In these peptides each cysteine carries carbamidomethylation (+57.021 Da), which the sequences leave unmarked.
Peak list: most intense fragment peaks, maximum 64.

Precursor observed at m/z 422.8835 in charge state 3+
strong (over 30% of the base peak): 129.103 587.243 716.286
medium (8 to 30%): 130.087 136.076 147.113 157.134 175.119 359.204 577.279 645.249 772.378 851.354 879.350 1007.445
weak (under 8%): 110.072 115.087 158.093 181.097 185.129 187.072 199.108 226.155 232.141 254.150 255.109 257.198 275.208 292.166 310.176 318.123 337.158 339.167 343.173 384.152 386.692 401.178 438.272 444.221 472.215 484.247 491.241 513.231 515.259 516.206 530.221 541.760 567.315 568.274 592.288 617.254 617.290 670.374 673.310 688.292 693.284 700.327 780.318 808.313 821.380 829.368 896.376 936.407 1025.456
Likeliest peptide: IADREDEYKK, 99%
Modified residues: none
Calculated mass: 1265.6252 Da
Mass error: +2.8 ppm
Cleavages seen: 7 of 9
Observed mass: 1265.629 Da
Peak assignments:
129.10	y1-H2O
130.09	y1-NH3
136.08	immonium Y
147.11	y1
157.13	a2
185.13	b2
257.20	y2-H2O
275.21	y2
343.17	internal ADR
401.18	internal DRE
438.27	y3
472.22	internal ADRE
484.25	y7 2+
516.21	internal DRED
530.22	internal REDE
541.76	y8 2+
567.32	y4
568.27	b5-NH3
577.28	y9 2+
700.33	b6
829.37	b7

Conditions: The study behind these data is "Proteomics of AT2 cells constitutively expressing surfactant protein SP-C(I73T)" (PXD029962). Species of origin: Mus musculus. For digestion, trypsin was used. Tandem mass spectra were obtained on Q Exactive HF by means of HCD fragmentation.